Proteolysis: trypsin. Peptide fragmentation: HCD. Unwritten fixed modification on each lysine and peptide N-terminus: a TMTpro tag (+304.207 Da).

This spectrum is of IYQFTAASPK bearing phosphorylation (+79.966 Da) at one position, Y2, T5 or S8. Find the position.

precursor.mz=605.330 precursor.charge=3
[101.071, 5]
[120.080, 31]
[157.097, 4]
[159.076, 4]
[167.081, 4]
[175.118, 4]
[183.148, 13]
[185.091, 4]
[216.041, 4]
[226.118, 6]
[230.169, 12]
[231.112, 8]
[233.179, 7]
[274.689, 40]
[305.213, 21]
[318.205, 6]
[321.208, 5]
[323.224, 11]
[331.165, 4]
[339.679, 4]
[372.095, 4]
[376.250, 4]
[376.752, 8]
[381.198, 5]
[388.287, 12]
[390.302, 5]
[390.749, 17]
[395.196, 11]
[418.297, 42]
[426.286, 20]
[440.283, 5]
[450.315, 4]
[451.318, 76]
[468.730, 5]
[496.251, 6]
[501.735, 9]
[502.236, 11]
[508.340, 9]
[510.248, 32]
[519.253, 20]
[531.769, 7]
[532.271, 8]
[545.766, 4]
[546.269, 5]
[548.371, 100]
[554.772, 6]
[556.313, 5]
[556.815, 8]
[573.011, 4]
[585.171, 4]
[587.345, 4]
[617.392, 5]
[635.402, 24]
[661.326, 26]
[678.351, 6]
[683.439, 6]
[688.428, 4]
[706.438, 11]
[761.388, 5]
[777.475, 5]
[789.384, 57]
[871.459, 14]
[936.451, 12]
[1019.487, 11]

With the modification on Y2 there is a fit to b2 at 661.326, b3 at 789.384 and b4 at 936.451; with it on T5 there is not. The fragment evidence, y3 at 635.402, b2 at 661.326 and b3 at 789.384, agrees with Y2 but not with S8. It is on Y2, making the peptide IY[+79.9663]QFTAASPK.

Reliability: 0.99
Identified fragments:
101.071 Imm-Q
120.080 Imm-F
157.097 int. SP-28
159.076 int. AS
167.081 int. SP-18
185.091 int. SP
216.041 Imm-Y(ph)
274.689 y2^2
305.213 intact tag
318.205 y3^2
372.095 int. Y[+79.9663]Q
390.302 a1
418.297 b1
451.318 y1
548.371 y2
617.392 y3-18
635.402 y3
661.326 b2
688.428 y4-18
706.438 y4
761.388 a3
777.475 y5
789.384 b3
936.451 b4
1019.487 b5-18